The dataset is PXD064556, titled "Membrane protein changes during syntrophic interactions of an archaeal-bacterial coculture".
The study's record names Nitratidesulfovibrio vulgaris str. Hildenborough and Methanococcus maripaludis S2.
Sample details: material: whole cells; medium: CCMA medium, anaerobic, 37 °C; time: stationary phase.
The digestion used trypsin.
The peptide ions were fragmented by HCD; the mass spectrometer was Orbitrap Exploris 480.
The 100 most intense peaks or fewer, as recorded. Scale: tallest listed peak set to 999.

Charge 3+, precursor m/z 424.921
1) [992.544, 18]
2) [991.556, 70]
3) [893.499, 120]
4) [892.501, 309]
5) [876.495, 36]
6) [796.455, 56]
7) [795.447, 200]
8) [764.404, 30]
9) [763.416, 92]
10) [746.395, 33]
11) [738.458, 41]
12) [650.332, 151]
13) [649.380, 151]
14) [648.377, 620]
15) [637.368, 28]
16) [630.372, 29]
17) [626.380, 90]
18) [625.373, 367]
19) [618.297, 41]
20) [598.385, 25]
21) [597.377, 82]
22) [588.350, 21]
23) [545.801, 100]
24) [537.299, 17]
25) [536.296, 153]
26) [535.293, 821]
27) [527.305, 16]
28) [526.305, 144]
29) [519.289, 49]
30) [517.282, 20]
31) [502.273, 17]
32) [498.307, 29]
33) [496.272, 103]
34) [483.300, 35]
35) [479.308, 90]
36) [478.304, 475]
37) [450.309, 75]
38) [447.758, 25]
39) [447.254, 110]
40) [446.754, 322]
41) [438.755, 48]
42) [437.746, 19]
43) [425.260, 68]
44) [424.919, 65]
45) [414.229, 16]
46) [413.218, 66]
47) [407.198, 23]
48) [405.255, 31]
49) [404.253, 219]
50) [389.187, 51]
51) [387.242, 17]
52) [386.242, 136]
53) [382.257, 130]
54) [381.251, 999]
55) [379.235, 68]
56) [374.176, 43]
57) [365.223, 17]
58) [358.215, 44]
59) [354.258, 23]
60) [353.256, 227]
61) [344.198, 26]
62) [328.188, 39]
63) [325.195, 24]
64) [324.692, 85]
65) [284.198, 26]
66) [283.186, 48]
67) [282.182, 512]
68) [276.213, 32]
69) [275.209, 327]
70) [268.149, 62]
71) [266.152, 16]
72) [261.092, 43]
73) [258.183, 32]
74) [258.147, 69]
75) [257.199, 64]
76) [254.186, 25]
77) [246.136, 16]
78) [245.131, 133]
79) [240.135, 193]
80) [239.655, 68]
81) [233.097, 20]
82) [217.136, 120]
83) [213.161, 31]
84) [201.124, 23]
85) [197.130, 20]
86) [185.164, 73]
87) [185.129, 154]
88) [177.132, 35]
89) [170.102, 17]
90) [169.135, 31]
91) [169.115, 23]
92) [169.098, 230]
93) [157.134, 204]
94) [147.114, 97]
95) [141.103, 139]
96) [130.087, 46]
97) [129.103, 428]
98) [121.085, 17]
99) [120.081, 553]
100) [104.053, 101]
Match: PAIVPFLMEKK (confidence 99%)
Molecular formula: C61H101N13O14S
Calculated mass: 1271.7312 Da
Intensity explained: 88%
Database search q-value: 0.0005
Protein: Acetate kinase (ackA, Q726S6)
Species: Nitratidesulfovibrio vulgaris
Neutral mass: 1271.741 Da
Peptide ends: one end was not made by the enzyme
Order not fixed by the main ion series: none
Interpreted peaks: imm. M (104.053) | imm. F (120.081) | imm. F isotope (121.085) | y1-H2O+ (129.103) | y1-NH3+ (130.087) | a2+ (141.103) | y1+ (147.114) | int. AI-CO (157.134) | b2+ (169.098) | int. VP-CO (169.135) | b2+ isotope (170.102) | int. AI (185.129) | int. IV-CO (185.164) | int. VP (197.130) | int. IV (213.161) | int. PF-CO (217.136) | int. ME-CO (233.097) | int. EK-H2O (240.135) | int. PF (245.131) | int. PF isotope (246.136) | a3+ (254.186) | y2-H2O+ (257.199) | int. EK (258.147) | y2-NH3+ (258.183) | int. ME (261.092) | y4++ (268.149) | y2+ (275.209) | y2+ isotope (276.213) | b3+ (282.182) | b3+ isotope (283.186) | int. AIV (284.198) | y5++ (324.692) | y5++ isotope (325.195) | int. VPF (344.198) | a4+ (353.256) | a4+ isotope (354.258) | int. PFL (358.215) | int. LME (374.176) | b4+ (381.251) | b4+ isotope (382.257) | y3-H2O+ (386.242) | y3-H2O+ isotope (387.242) | int. MEK (389.187) | y3+ (404.253) | y3+ isotope (405.255) | precursor+++ (424.919) | y7-H2O++ (437.746) | y7++ (446.754) | y7++ isotope (447.254) | y7++ 2nd isotope (447.758) | a5+ (450.309) | b5+ (478.304) | b5+ isotope (479.308) | int. LMEK (502.273) | y4-H2O+ (517.282) | y4+ (535.293) | y4+ isotope (536.296) | y4+ 2nd isotope (537.299) | y10++ (588.350) | a6+ (597.377) | a6+ isotope (598.385) | int. PFLME (618.297) | b6+ (625.373) | b6+ isotope (626.380) | y5-H2O+ (630.372) | y5+ (648.377) | y5+ isotope (649.380) | b7+ (738.458) | int. PFLMEK (746.395) | y6+ (795.447) | y6+ isotope (796.455) | y7+ (892.501) | y7+ isotope (893.499)